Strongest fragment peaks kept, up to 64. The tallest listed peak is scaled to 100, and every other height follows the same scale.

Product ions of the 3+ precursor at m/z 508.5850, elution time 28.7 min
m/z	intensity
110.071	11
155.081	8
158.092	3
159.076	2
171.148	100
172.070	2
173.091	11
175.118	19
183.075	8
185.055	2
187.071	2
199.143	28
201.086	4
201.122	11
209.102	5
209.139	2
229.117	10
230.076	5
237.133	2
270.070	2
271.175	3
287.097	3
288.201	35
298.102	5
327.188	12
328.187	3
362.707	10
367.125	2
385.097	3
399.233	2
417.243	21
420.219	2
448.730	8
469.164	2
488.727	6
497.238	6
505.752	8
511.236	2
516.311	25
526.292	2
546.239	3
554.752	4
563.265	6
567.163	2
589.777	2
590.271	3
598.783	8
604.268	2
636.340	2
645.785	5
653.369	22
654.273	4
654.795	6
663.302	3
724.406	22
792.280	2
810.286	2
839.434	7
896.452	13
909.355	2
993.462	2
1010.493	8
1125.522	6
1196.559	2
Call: VVEADNGDAHVELR (secure, 99%)
Modifications: none
Chemical formula: C63H102N20O24
Error: -2.9 ppm
Intensity explained: 89%
Bonds covered: 12 of 13
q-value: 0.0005
Observed mass: 1522.733 Da
Order taken from the database: none
Ion assignments: 110.071 is Imm-H; 158.092 is y1-17; 159.076 is internal AD-28; 171.148 is a2; 172.070 is internal NG; 173.091 is internal EA-28; 175.118 is y1; 183.075 is internal EA-18; 187.071 is internal AD; 199.143 is b2; 201.086 is internal EA; 201.122 is internal VE-28; 209.102 is internal AH; 209.139 is internal HV-28; 229.117 is internal VE; 230.076 is internal DN; 237.133 is internal HV; 271.175 is y2-17; 287.097 is internal DNG; 288.201 is y2; 327.188 is y5^2; 328.187 is b3; 362.707 is y6^2; 399.233 is y3-18; 417.243 is y3; 420.219 is y7^2; 448.730 is y8^2; 497.238 is y9-17^2; 505.752 is y9^2; 516.311 is y4; 554.752 is y10-17^2; 563.265 is y10^2; 589.777 is y11-18^2; 590.271 is y11-17^2; 598.783 is y11^2; 636.340 is y5-17; 653.369 is y5; 654.795 is y12-17^2; 663.302 is y12^2; 724.406 is y6; 839.434 is y7; 896.452 is y8; 993.462 is y9-17; 1010.493 is y9; 1125.522 is y10; 1196.559 is y11

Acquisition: The sample was obtained from Nitrospira moscoviensis. Recorded for this sample: run type: fraction series; strain: M-1; genome: NZ_CP011801.1; material: cells; medium: NOB mineral salts medium with nitrite; setting: membrane bioreactor, steady state; extract: soluble protein fraction, high pH reversed-phase fractionated; fraction: high pH fraction 1. Enzyme used for proteolysis: trypsin. Data acquired on Q Exactive.